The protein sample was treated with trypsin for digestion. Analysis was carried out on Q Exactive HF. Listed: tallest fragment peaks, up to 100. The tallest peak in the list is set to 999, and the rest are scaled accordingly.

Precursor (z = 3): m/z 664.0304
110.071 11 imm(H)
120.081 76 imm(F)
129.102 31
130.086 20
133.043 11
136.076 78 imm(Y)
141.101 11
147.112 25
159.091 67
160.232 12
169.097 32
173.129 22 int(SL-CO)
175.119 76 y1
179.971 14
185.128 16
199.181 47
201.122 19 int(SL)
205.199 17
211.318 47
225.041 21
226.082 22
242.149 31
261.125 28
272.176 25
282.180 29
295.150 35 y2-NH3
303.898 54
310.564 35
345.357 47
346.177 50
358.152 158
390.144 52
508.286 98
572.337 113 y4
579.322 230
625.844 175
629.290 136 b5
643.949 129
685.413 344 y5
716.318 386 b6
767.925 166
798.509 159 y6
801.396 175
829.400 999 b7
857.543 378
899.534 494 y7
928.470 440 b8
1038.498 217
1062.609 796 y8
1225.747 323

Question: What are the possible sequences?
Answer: RDDLESLVYTLIFLHR (0.99)

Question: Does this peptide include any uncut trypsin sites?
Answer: Missed cleavages: 1; C-terminal to R1.